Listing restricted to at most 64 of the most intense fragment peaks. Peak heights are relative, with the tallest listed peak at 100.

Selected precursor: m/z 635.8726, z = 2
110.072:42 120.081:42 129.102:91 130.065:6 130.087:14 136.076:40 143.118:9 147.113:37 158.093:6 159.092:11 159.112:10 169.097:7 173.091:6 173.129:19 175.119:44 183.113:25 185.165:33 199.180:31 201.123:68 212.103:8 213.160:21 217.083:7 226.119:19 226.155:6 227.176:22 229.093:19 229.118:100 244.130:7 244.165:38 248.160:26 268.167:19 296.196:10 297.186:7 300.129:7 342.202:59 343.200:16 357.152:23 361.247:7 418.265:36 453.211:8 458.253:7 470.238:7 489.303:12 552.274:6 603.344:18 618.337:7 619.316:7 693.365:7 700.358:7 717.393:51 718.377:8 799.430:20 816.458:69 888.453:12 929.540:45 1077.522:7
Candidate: LDILVNNAGLTK [very high, 99%]
Chemical formula: C56H99N15O18 | Calculated mass: 1269.7293 Da | Backbone bonds with an ion: 10 of 11 | Neutral mass: 1269.731 Da
Fragment ions: 147.11 y1; 248.16 y2; 361.25 y3; 418.27 y4; 489.30 y5; 603.34 y6; 717.39 y7; 816.46 y8; 929.54 y9; 229.12 b2; 342.20 b3; 129.10 y1-H2O; 130.09 y1-NH3; 700.36 y7-NH3; 799.43 y8-NH3; 201.12 a2; 185.17 LV-CO internal; 199.18 IL-CO internal; 213.16 LV internal; 227.18 IL internal; 229.09 NN internal; 300.13 NNA internal; 343.20 AGLT internal; 357.15 NNAG internal

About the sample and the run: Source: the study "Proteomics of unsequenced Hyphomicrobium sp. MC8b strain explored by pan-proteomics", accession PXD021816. The sample was sourced from Hyphomicrobium sp. MC8b. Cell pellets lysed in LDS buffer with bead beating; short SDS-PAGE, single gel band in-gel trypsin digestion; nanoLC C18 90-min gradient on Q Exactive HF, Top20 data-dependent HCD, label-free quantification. The sample: strain: MC8b; material: cells; medium: mineral minimal medium; time: exponential phase; genome: PRJEB40967. enzyme=trypsin. Recorded on Q Exactive HF.